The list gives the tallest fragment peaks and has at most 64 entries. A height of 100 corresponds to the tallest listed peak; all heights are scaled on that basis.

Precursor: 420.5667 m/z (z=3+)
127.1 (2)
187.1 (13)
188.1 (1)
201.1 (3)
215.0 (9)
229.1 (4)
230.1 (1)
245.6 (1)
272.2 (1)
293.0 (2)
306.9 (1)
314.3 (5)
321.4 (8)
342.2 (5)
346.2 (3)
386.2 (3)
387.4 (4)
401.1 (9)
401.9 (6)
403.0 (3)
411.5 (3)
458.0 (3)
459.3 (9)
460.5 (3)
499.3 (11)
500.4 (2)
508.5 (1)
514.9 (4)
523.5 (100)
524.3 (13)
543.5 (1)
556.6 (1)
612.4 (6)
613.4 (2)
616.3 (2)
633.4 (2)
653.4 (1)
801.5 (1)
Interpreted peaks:
- 523.5: y8 2+
- 187.1: a2
- 459.3: y3
- 215.0: b2
- 401.1: b7 2+
- 314.3: y5 2+
- 458.0: b8 2+
- 460.5: y3 M+1
- 346.2: y2
- 616.3: b5-NH3
Hits:
- DVFRDPALK[Carbamyl]R (confidence 0.90)
Modifications: carbamylation on K9
Precursor mass error: +0.0 ppm
Cleavages seen: 4 of 9
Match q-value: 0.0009
Precursor neutral mass: 1258.678 Da
Order not fixed by the main ion series: D1-V2, F3-D5, P6-A7, K9-R10

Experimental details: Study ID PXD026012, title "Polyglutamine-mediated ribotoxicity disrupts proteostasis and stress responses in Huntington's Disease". Species listed for the study: Homo sapiens and Mus musculus. Protease for the digest: trypsin. MS2 resolution: low (0.5 m/z tolerance).